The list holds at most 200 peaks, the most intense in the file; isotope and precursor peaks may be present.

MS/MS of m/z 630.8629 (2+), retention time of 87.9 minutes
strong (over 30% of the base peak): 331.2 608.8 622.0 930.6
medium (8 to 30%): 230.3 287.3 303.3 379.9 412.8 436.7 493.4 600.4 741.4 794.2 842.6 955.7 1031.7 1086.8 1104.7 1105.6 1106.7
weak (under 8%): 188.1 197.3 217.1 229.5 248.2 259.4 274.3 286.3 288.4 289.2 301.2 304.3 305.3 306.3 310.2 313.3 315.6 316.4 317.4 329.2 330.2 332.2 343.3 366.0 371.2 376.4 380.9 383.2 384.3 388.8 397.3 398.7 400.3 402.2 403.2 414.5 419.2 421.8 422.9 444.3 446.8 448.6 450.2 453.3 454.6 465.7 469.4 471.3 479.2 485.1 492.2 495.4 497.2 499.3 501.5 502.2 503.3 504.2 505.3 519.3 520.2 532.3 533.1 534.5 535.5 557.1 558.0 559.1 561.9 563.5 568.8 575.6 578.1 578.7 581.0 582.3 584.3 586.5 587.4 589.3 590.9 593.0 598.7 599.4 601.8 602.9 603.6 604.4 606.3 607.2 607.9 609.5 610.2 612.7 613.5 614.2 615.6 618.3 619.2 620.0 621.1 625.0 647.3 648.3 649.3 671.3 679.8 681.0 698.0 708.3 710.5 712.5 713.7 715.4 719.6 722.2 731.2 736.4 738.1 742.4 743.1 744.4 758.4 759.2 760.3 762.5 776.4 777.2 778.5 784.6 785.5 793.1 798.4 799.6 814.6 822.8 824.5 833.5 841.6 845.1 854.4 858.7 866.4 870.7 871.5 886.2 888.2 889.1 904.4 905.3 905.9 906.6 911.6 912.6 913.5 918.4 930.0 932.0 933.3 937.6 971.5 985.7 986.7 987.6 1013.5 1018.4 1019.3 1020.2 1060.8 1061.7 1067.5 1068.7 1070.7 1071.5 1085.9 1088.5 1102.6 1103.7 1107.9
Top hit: (tmt)-TPAEITIMR
Estimated probability: 99%
Next best: none
Modifications: a TMT 6/10/11-plex tag on the N-terminus | Molecular formula: C52[13C]4H98N13[15N]O16S | Monoisotopic mass: 1259.7110 Da | Precursor mass error: +0.2 ppm | Protein match: Xaa-Pro dipeptidase (PAPYR_15, A0ABQ8V168) | Protein's organism: Paratrimastix pyriformis | Observed mass: 1259.711 Da
Peak identities: 289.2 (y2-NH3+), 303.3 (a1+), 331.2 (b1+), 419.2 (y3+), 499.3 (b3+), 600.4 (a4+), 622.0 (prec-H2O++), 741.4 (b5+), 742.4 (b5+ isotope), 762.5 (y6+), 824.5 (b6-H2O+), 833.5 (y7+), 842.6 (b6+), 930.6 (y8+), 937.6 (b7-H2O+), 955.7 (b7+), 1068.7 (b8-H2O+), 1086.8 (b8+)

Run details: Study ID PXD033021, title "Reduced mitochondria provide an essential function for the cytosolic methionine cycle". Origin (species): Paratrimastix pyriformis. Proteins were proteolysed with trypsin. The instrument in this experiment was Orbitrap Fusion; ions were fragmented by CID. Expect fragment mass errors of up to 0.5 m/z.